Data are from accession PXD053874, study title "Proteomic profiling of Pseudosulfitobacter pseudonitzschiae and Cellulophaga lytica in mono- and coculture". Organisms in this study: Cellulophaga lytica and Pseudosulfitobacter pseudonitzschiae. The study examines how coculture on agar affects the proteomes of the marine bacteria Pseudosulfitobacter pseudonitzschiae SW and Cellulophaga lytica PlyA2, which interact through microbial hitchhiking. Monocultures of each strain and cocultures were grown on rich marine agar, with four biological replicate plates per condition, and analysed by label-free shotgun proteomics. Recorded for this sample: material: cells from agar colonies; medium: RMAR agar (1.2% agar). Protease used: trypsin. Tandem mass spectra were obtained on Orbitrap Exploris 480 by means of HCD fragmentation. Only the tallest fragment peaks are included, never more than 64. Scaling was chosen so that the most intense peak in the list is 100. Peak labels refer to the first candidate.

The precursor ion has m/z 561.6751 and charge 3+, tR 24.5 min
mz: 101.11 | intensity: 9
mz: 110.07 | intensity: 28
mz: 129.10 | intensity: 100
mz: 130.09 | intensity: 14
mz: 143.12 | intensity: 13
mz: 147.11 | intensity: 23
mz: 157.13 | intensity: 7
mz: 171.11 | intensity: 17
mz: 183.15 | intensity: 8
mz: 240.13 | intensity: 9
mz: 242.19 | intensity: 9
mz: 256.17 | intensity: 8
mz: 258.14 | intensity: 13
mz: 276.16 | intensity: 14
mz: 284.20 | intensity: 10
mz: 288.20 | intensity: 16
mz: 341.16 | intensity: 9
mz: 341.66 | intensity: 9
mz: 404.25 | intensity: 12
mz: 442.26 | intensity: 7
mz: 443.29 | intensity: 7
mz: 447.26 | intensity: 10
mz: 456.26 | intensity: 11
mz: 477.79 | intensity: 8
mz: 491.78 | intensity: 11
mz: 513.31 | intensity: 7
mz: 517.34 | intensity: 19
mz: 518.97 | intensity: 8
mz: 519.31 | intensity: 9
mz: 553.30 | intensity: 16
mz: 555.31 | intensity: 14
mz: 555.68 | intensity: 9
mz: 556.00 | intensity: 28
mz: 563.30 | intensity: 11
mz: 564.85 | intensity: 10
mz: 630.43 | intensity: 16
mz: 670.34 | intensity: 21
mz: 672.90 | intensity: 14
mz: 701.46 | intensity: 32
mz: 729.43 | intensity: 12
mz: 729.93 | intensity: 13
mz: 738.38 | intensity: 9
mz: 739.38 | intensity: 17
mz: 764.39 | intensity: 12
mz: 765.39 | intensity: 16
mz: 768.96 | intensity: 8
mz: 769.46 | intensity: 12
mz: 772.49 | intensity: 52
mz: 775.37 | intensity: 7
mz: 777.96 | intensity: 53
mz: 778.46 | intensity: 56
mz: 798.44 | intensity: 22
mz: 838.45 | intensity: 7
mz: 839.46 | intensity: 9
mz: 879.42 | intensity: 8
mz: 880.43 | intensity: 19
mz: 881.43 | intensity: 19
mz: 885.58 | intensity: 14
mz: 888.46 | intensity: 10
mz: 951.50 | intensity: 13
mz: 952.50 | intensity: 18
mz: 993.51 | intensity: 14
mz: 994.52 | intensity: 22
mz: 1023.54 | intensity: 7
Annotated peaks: 147.11 = y1 +K; 276.16 = y2 +E; 404.25 = y3 +K; 517.34 = y4 +L; 701.46 = y6 +AI; 772.49 = y7 +A; 885.58 = y8 +L; 443.29 = y8^2+; 564.85 = y10^2+ +DK; 672.90 = y12^2+ +TD; 729.43 = y13^2+ +L; 777.96 = y14^2+ +P; 518.97 = y14^3+; 555.31 = b5; 670.34 = b6 +D; 798.44 = b7 +K; 456.26 = b8^2+ +L; 491.78 = b9^2+ +A; 768.96 = b14^2+; 129.10 = y1-H2O; 130.09 = y1-NH3; 258.14 = y2-H2O; 447.26 = b8-H2O^2+; 101.11 = a1; 556.00 = prec-NH3^3+; 242.19 = internal KL; 256.17 = internal LAA; 519.31 = y14^3+ 13C; 729.93 = y13^2+ 13C; 769.46 = b14^2+ 13C; 778.46 = y14^2+ 13C
Best hit: KPLTDDKLAAILKEK, very strong
PTMs: none; Theoretical neutral mass: 1681.9978 Da; Precursor mass error: +3.4 ppm; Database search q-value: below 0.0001; Protein match: RNA polymerase, sigma 54 subunit, RpoN (Celly_1832, F0RC21); Measured neutral mass: 1682.003 Da; Stretches of unproven order: T4-D5, A10-I11